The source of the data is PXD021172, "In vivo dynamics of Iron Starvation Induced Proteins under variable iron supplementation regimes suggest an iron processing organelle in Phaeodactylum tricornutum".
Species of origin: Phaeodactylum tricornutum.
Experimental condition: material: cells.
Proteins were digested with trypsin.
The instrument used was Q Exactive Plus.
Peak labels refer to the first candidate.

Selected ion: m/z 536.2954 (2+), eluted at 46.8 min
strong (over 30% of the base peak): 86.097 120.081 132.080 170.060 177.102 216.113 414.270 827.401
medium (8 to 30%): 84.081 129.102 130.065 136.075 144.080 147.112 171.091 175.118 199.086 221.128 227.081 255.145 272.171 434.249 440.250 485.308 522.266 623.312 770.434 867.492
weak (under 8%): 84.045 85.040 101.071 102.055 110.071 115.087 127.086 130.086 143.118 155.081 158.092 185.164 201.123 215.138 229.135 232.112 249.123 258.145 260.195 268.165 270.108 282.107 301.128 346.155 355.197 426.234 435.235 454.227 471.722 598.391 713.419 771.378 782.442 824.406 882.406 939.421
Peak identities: imm K-NH3 (84.081) | imm L/I (86.097) | imm F (120.081) | y1-H2O (129.102) | y1-NH3 (130.086) | y1 (147.112) | a1 (177.102) | y2 (260.195) | internal PGL (268.165) | internal PGD (270.108) | y4 (414.270) | y9++ (434.249) | internal PGDIA (454.227) | y5 (485.308) | y6 (598.391) | y7 (713.419) | y8 (770.434) | y9 (867.492)
Sequence: (cam)-FPGDIAPGLK
Conf.: probable
Alternative assignments: none in contention
Chemical formula: C50H78N12O14
Calculated mass: 1070.5760 Da
Error: +0.2 ppm
Bond coverage: 8 of 9
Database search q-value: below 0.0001
Neutral mass: 1070.576 Da